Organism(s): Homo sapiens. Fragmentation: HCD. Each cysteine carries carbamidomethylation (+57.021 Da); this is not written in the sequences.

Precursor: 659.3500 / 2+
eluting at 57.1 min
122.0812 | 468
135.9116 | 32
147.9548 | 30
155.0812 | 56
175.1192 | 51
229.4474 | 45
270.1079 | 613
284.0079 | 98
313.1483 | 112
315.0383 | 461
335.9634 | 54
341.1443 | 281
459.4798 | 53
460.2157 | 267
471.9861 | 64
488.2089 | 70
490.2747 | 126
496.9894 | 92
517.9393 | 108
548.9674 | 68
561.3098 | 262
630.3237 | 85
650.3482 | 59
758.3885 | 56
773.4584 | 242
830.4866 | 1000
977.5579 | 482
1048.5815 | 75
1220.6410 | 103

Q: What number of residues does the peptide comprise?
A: 13 residues.

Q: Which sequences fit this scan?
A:
1. PGDAFGIVAPFAR, probability 0.99

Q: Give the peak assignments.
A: y1 at 175.1192; y4 at 490.2747; y5 at 561.3098; y7 at 773.4584; y8 at 830.4866; y9 at 977.5579; y10 at 1048.5815; y12 at 1220.6410; b2 at 155.0812; b3 at 270.1079; b4 at 341.1443; b5 at 488.2089; a4 at 313.1483; a5 at 460.2157; prec-18^2+ at 650.3482